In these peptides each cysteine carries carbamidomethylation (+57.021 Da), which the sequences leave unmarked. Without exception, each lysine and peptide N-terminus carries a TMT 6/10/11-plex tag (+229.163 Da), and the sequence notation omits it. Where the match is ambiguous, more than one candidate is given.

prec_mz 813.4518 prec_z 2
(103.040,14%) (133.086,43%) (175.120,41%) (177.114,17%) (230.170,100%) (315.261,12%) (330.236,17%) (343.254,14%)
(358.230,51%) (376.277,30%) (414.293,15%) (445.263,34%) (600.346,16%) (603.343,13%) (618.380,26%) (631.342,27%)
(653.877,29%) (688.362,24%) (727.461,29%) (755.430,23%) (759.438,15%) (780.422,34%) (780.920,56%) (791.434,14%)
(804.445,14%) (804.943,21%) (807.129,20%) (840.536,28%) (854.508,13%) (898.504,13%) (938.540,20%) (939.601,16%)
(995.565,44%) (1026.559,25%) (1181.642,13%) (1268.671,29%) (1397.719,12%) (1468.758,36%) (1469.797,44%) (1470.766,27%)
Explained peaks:
175.120 → y1
230.170 → tag ion
330.236 → a1
358.230 → b1
445.263 → b2
600.346 → y5
603.343 → a3
631.342 → b3
688.362 → b4
804.445 → prec-H2O++
804.943 → prec-NH3++
898.504 → b6
938.540 → y9
995.565 → y10
1026.559 → b8
1181.642 → y11
1268.671 → y12
Likeliest peptide: QSWGPLGAPTQVR, 99%
Modifications: only the fixed ones
Formula: C70[13C]4H117N20[15N]O20
Calculated monoisotopic mass: 1624.8888 Da
Error: +0.1 ppm
Source protein: Coiled-coil domain-containing protein 22 (Ccdc22, Q9JIG7)
Organism: Mus musculus
Measured neutral mass: 1624.889 Da

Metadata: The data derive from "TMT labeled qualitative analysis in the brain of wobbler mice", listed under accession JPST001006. The sample under study is from Mus musculus. Experimental condition: material: brain; tmt mix: wobbler and wild type; fraction: 12. Digestion was done with trypsin. Spectrometer: Q Exactive.